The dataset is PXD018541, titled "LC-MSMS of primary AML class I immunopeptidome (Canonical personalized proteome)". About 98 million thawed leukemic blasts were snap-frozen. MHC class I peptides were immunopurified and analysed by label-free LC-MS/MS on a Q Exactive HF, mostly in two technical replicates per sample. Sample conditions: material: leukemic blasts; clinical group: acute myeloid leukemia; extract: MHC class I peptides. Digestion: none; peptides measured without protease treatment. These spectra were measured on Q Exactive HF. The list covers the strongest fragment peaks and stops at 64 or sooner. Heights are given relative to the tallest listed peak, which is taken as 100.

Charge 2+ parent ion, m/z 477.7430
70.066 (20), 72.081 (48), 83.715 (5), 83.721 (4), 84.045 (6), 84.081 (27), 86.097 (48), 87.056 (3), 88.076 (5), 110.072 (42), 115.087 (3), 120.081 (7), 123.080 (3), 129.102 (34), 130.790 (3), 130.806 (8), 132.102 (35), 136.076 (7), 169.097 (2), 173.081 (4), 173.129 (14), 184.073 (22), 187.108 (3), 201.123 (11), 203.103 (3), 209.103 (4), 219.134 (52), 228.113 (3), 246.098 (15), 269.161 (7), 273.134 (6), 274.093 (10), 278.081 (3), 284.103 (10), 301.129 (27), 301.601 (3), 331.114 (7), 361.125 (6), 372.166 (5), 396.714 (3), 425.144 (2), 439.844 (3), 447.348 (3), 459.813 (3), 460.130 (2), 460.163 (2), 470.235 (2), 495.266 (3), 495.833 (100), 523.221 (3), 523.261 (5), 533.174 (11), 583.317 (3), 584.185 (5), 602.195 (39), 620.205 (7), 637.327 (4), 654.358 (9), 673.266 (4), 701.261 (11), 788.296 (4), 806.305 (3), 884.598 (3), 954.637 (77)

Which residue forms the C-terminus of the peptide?
Leucine or isoleucine, L/I.

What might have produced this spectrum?
YHAISNHL (prob. 99%)

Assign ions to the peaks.
L/I immonium (86.097), N immonium (87.056), H immonium (110.072), y1 (132.102), Y immonium (136.076), y2 (269.161), a2 (273.134), b2 (301.129), b3 (372.166), y4 (470.235), y5 (583.317), y6-NH3 (637.327), y6 (654.358)

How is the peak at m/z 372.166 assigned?
m/z 372.166 is due to b3, that is, the first 3 residues (YHA), charge 1+.

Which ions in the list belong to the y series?
y1, y2, y4, y5 and y6.